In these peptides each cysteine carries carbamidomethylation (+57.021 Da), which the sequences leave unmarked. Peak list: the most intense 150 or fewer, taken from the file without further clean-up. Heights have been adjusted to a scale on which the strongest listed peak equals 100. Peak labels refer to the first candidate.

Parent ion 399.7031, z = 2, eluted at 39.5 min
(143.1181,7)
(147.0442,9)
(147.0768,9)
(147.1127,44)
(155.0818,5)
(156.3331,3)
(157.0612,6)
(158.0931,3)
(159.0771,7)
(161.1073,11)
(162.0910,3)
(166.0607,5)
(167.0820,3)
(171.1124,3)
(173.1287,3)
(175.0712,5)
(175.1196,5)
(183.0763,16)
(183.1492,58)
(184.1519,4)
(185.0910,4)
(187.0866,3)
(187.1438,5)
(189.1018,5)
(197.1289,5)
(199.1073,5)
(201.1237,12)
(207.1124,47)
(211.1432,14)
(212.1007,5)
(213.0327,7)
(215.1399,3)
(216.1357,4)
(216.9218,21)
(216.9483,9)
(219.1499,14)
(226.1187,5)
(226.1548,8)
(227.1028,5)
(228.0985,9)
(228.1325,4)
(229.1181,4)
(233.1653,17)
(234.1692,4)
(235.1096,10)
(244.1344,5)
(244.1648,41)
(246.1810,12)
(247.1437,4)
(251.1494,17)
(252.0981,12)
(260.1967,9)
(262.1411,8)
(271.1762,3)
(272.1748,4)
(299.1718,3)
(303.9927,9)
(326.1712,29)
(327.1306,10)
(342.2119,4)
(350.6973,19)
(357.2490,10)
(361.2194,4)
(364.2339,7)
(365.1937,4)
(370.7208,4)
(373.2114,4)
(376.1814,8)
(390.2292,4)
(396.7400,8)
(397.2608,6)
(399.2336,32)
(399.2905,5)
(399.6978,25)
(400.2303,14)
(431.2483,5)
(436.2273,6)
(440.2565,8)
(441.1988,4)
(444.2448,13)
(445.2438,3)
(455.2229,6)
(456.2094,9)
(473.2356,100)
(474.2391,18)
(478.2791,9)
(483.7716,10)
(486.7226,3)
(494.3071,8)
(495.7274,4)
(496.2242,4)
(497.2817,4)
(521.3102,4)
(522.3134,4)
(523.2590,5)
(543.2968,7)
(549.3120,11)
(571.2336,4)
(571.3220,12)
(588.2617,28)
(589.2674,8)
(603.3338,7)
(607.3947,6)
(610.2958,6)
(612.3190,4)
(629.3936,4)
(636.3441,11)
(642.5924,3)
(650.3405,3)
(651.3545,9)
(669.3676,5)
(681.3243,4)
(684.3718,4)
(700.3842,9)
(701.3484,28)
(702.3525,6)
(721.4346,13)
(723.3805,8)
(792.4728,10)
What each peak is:
y1+ 147.11
y2+ 262.14
y3+ 376.18
y4+ 473.24
y5+ 588.26
y6+ 701.35
b2+ 211.14
b3+ 326.17
y4-H2O+ 455.22
y4-NH3+ 456.21
y5-NH3+ 571.23
a2+ 183.15
int DPN 327.13
a2+ 13C 184.15
y4+ 13C 474.24
y5+ 13C 589.27
y6+ 13C 702.35
Rank 1: PLDPNDK (firm)
Modified residues: none; Formula: C34H55N9O13; Theoretical neutral mass: 797.3919 Da; Mass error: -0.4 ppm; Intensity explained: 32%; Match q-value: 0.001; Termini: one end was not made by the enzyme; Residues whose order the peaks leave open: none

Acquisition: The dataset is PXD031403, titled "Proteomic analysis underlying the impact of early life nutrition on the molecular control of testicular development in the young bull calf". Sample organism: Bos taurus. The sample: material: testes parenchyma. Peptides were produced with trypsin as the protease. The fragmentation method was HCD, and the measurements were made on Q Exactive.